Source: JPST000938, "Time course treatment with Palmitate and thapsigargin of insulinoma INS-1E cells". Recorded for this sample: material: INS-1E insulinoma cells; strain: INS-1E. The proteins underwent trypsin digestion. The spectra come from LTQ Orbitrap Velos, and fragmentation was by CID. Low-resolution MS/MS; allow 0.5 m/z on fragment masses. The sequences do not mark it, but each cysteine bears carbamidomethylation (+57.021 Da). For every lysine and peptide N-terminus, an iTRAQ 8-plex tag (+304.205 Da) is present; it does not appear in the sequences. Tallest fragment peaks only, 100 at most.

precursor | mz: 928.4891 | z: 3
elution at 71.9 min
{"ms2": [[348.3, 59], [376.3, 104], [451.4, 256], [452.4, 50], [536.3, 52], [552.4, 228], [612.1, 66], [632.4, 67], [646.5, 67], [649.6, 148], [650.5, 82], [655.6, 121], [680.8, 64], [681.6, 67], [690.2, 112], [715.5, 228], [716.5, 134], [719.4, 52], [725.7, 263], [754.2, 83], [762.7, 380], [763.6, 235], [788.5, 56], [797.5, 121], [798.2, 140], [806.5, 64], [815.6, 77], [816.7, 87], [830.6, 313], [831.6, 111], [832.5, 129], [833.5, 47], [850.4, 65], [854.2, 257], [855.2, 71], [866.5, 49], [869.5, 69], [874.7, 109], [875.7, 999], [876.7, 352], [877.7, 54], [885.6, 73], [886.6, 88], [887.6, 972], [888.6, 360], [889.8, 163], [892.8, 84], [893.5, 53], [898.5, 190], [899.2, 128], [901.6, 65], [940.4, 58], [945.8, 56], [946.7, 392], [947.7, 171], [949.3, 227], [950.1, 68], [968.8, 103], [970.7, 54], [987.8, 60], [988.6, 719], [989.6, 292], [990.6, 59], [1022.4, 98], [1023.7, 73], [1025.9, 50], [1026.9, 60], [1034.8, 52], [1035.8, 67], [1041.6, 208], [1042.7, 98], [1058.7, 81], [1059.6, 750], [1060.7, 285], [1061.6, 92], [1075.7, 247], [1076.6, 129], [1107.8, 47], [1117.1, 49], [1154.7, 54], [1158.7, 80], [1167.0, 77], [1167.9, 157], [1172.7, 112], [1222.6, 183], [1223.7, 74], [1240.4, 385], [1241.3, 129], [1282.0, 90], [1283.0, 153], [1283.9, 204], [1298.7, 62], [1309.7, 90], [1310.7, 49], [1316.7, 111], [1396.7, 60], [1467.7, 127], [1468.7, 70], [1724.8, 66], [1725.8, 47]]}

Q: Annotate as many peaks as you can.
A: y1 at 451.4, y2 at 552.4, y3 at 715.5, y4 at 830.6, y5 at 887.6, y6 at 988.6, y7 at 1059.6, y8 at 1172.7, y10 at 1316.7, b1 at 376.3, b2 at 536.3, b3 at 649.6, b4 at 762.7, b5 at 875.7, b6 at 946.7, b7 at 1075.7, b8 at 1222.6, b9 at 1309.7, b9²⁺ at 655.6, b10 at 1396.7, b11 at 1467.7, b13²⁺ at 806.5, b15²⁺ at 898.5, b16²⁺ at 949.3, y5-H2O at 869.5, y6-H2O at 970.7, y7-H2O at 1041.6, y8-H2O at 1154.7, b10-H2O²⁺ at 690.2, b11-H2O²⁺ at 725.7, b12-H2O²⁺ at 754.2, b13-H2O²⁺ at 797.5, b14-H2O²⁺ at 854.2, b17-H2O²⁺ at 968.8, b19-H2O²⁺ at 1107.8, a1 at 348.3, y1 M+1 at 452.4, b3 M+1 at 650.5, y3 M+1 at 716.5, b4 M+1 at 763.6, y4 M+1 at 831.6, b5 M+1 at 876.7, y5 M+1 at 888.6, b6 M+1 at 947.7, y6 M+1 at 989.6, y7 M+1 at 1060.7, b7 M+1 at 1076.6, b8 M+1 at 1223.7, b9 M+1 at 1310.7, b11 M+1 at 1468.7

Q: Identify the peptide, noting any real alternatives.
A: ACLLIAEM[+15.9949]SSAGSLATGDYTK - fairly high, 90%